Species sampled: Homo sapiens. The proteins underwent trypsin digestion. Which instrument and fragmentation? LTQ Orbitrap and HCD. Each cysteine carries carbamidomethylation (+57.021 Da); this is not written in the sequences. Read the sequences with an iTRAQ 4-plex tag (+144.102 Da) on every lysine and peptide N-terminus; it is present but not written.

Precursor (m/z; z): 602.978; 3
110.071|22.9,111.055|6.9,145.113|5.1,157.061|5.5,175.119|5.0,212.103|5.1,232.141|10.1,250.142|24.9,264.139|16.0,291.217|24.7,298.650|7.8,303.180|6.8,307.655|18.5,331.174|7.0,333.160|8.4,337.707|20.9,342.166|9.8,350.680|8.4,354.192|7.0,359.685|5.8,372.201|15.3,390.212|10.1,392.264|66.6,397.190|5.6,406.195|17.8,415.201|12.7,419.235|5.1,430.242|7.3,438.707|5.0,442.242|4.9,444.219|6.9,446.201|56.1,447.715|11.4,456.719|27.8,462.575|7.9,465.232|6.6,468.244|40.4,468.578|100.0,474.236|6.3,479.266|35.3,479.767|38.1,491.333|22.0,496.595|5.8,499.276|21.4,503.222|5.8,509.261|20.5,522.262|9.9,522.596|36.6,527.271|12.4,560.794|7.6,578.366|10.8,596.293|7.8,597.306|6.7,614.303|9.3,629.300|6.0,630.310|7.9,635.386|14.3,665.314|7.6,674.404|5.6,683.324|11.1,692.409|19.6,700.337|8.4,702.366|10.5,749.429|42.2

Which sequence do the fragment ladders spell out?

With a charge of 3+, the precursor at m/z 602.978 amounts to 1805.912 Da as a neutral molecule.

With water plus a proton (19.018) as the starting point, the y ladder from the C-terminus reads:
y1 291.217: +272.199 = K(+144.10)
y2 392.264: +101.047 = T
y3 491.333: +99.069 = V
y4 578.366: +87.033 = S
y5 635.386: +57.020 = G
y6 692.409: +57.023 = G
y7 749.429: +57.020 = G
The gap from the last y ion to the whole peptide (MH+) is 1057.49, which corresponds to an unresolved gap

b ions in order from the N-terminus, measured from a proton (1.007):
b2 303.180: +302.173 = a gap that may be A + S, or G + T, after taking off the terminal +144.10 (this step gives no order)
b3 390.212: +87.032 = S
b4 527.271: +137.059 = H
b5 614.303: +87.032 = S

b 614.303 plus y 749.429 differs from the neutral mass plus two protons by 444.19 = an unresolved gap

What the steps support is (302.173 Da)SHS(444.19 Da)GGGSVTK; they leave the rest open.

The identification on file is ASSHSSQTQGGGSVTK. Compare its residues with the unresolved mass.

302.173 Da is [+144.1021]-AS, whose residues add up to 302.171.
444.19 Da is SQTQ, whose residues add up to 444.197.
Whole peptide: calculated 1805.911 Da, measured 1805.912.

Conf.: 99%
Assignments:
| m/z | ion |
|---|---|
| 110.071 | imm. H |
| 264.139 | b4²⁺ |
| 291.217 | y1 |
| 298.650 | b5-H2O²⁺ |
| 303.180 | b2 |
| 307.655 | b5²⁺ |
| 342.166 | b6-H2O²⁺ |
| 372.201 | b3-H2O |
| 390.212 | b3 |
| 392.264 | y2 |
| 406.195 | b7-H2O²⁺ |
| 415.201 | b7²⁺ |
| 430.242 | y8-H2O²⁺ |
| 456.719 | b8-H2O²⁺ |
| 491.333 | y3 |
| 499.276 | a4 |
| 509.261 | b4-H2O |
| 527.271 | b4 |
| 578.366 | y4 |
| 596.293 | b5-H2O |
| 614.303 | b5 |
| 635.386 | y5 |
| 674.404 | y6-H2O |
| 683.324 | b6-H2O |
| 692.409 | y6 |
| 749.429 | y7 |